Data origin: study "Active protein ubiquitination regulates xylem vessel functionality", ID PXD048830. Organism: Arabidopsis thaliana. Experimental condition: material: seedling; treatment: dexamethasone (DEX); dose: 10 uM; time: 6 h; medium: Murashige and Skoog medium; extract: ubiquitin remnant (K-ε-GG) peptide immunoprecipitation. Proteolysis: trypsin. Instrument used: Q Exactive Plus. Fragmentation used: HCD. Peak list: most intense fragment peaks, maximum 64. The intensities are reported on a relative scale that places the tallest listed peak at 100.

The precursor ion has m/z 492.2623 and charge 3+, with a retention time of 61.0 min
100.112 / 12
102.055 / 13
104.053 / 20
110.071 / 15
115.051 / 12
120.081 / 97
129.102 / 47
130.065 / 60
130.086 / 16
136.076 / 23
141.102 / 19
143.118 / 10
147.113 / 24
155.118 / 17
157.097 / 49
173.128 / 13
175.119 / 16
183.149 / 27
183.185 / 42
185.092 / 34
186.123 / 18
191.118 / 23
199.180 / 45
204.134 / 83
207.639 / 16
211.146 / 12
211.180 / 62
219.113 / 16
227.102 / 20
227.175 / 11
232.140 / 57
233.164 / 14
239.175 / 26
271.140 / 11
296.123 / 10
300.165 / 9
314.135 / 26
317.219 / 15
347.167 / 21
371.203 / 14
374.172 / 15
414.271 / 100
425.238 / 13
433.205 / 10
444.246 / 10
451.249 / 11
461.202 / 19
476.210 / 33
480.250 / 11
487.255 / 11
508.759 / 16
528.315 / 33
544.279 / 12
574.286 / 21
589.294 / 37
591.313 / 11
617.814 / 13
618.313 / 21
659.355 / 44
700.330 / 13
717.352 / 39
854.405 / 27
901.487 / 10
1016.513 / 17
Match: SPEFLK[GG]MNPIGK, probability 99%
PTMs: a diglycine remnant of ubiquitin on K6; Calculated mass: 1473.7650 Da; Matched intensity: 46%; Residues whose order the peaks leave open: S1-P2
Peak annotations:
100.112 / 12 (unassigned)
102.055 / 13 (immonium E)
104.053 / 20 (immonium M)
110.071 / 15 (unassigned)
115.051 / 12 (unassigned)
120.081 / 97 (immonium F)
129.102 / 47 (y1-H2O)
130.065 / 60 (unassigned)
130.086 / 16 (y1-NH3)
136.076 / 23 (unassigned)
141.102 / 19 (unassigned)
143.118 / 10 (unassigned)
147.113 / 24 (y1)
155.118 / 17 (unassigned)
157.097 / 49 (a2)
173.128 / 13 (unassigned)
175.119 / 16 (unassigned)
183.149 / 27 (unassigned)
183.185 / 42 (unassigned)
185.092 / 34 (b2)
186.123 / 18 (y2-H2O)
191.118 / 23 (unassigned)
199.180 / 45 (unassigned)
204.134 / 83 (y2)
207.639 / 16 (y4++)
211.146 / 12 (unassigned)
211.180 / 62 (unassigned)
219.113 / 16 (unassigned)
227.102 / 20 (unassigned)
227.175 / 11 (unassigned)
232.140 / 57 (unassigned)
233.164 / 14 (unassigned)
239.175 / 26 (unassigned)
271.140 / 11 (unassigned)
296.123 / 10 (b3-H2O)
300.165 / 9 (unassigned)
314.135 / 26 (b3)
317.219 / 15 (y3)
347.167 / 21 (unassigned)
371.203 / 14 (unassigned)
374.172 / 15 (PEF internal)
414.271 / 100 (y4)
425.238 / 13 (unassigned)
433.205 / 10 (a4)
444.246 / 10 (unassigned)
451.249 / 11 (y7++)
461.202 / 19 (b4)
476.210 / 33 (unassigned)
480.250 / 11 (unassigned)
487.255 / 11 (PEFL internal)
508.759 / 16 (unassigned)
528.315 / 33 (y5)
544.279 / 12 (unassigned)
574.286 / 21 (b5)
589.294 / 37 (unassigned)
591.313 / 11 (unassigned)
617.814 / 13 (unassigned)
618.313 / 21 (unassigned)
659.355 / 44 (y6)
700.330 / 13 (unassigned)
717.352 / 39 (unassigned)
854.405 / 27 (unassigned)
901.487 / 10 (y7)
1016.513 / 17 (unassigned)